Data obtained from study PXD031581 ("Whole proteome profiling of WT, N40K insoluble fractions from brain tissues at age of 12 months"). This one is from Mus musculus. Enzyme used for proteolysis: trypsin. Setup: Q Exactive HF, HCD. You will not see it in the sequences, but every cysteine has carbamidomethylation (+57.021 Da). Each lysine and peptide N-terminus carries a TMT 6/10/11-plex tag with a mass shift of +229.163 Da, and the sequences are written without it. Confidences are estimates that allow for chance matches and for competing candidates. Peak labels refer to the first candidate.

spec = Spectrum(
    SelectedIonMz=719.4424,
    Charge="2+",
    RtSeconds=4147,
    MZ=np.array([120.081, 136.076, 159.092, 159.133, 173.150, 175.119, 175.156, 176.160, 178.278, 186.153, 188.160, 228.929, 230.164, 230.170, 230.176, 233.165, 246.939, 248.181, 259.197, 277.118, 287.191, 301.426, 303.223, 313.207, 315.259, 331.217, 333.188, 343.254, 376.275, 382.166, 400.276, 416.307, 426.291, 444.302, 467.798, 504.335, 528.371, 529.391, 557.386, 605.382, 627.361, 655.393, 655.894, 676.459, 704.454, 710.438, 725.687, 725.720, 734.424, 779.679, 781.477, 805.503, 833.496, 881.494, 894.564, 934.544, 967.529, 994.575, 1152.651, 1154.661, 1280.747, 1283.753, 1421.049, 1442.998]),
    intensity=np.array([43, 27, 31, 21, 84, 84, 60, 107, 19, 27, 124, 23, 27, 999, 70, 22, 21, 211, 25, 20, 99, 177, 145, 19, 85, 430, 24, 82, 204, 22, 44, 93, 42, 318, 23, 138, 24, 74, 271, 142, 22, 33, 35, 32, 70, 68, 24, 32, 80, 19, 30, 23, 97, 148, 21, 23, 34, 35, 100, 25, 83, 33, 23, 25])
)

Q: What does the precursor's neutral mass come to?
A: The expression (m/z − 1.00728) × 2 evaluates to 1436.870 Da.

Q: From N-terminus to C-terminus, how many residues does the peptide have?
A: 8 amino acid residues.

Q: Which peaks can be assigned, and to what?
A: y1 +K = 376.275, y2 +Q = 504.335, y3 +T = 605.382, y4 +E = 734.424, y5 +F = 881.494, y6 +L = 994.575, b1 +T = 331.217, b2 +L = 444.302, b3 +L = 557.386, b4 +F = 704.454, b5 +E = 833.496, b6 +T = 934.544, b2-H2O = 426.291, a1 = 303.223, a2 = 416.307, a3 = 529.391, a4 = 676.459, a5 = 805.503, prec-H2O++ = 710.438, int(FE) = 277.118, imm(F) = 120.081, tag ion = 230.170

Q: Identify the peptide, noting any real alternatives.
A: TLLFETQK (99%)

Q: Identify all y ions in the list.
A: y1, y2, y3, y4, y5 and y6.

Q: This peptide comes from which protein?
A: DENN domain containing 4A (Dennd4a, E9Q8V6), residues 1744 to 1751.